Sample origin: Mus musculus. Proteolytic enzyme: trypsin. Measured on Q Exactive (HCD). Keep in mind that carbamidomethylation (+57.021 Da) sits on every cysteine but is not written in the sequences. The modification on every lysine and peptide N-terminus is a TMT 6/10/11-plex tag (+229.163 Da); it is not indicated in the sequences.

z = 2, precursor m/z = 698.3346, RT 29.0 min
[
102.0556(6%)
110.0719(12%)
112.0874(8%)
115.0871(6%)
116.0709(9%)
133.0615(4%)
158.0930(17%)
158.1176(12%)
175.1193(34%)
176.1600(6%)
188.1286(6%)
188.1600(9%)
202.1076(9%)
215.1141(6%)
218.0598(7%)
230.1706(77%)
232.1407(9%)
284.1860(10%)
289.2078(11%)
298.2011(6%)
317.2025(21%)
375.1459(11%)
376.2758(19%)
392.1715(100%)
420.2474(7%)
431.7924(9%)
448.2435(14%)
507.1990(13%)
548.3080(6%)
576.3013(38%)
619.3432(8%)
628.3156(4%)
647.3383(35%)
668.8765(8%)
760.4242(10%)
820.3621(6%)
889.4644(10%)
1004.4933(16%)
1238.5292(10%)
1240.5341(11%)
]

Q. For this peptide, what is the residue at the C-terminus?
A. The residue is arginine (R).

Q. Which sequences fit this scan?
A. SMQAIEDCGR (very high, 99%)

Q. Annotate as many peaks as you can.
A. 102.0556: imm. E, 112.0874: imm. R-NH3, 158.0930: y1-NH3, 175.1193: y1, 215.1141: y2-NH3, 218.0598: internal-CG, 230.1706: cleaved tag, 232.1407: y2, 289.2078: a1, 317.2025: b1, 375.1459: y3-NH3, 392.1715: y3, 420.2474: a2, 448.2435: b2, 507.1990: y4, 548.3080: a3, 576.3013: b3, 619.3432: a4, 647.3383: b4, 760.4242: b5, 820.3621: y7, 889.4644: b6, 1004.4933: b7

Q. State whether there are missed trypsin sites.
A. Missed cleavages: none.

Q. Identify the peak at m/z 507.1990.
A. The signal at m/z 507.1990 corresponds to y4, namely the last 4 residues (DCGR), charge 1+.

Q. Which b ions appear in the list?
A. b1, b2, b3, b4, b5, b6 and b7.

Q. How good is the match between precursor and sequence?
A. Referenced to the computed m/z of 698.3315, the error is +4.4 ppm.